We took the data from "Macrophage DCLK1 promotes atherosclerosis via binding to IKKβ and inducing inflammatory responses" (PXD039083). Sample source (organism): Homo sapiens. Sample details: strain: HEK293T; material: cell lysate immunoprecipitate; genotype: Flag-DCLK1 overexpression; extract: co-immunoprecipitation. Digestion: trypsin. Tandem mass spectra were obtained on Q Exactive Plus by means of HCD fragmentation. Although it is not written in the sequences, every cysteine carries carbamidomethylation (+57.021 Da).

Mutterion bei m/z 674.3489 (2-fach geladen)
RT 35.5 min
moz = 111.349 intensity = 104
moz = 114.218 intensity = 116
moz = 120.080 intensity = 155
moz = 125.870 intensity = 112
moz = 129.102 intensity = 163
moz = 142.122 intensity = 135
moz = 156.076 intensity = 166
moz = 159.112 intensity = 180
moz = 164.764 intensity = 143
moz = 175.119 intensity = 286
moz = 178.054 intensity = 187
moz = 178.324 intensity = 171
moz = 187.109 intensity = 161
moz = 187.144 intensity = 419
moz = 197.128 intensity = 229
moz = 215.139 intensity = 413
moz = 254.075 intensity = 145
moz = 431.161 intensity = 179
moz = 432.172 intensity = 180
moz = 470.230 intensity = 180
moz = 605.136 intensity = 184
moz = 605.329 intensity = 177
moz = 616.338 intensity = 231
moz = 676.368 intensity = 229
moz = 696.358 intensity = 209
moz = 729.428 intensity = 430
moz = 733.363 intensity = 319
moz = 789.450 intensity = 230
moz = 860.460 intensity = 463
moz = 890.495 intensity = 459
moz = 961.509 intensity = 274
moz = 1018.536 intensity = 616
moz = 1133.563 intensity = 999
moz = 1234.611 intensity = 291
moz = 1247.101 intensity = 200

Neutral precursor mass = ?
1346.683 Da, found by subtracting 1.00728 from the m/z and multiplying the difference by 2.

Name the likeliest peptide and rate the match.
ITDGTMLQAIER
Confidence: 99%

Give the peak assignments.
{"175.12": "y1", "616.34": "y5", "729.43": "y6", "860.46": "y7", "961.51": "y8", "1018.54": "y9", "1133.56": "y10", "1234.61": "y11", "215.14": "b2", "197.13": "b2-H2O", "470.23": "b5-H2O", "187.14": "a2"}

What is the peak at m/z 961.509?
The peak at m/z 961.509 belongs to y8, i.e. the last 8 residues (TMLQAIER), charge 1+.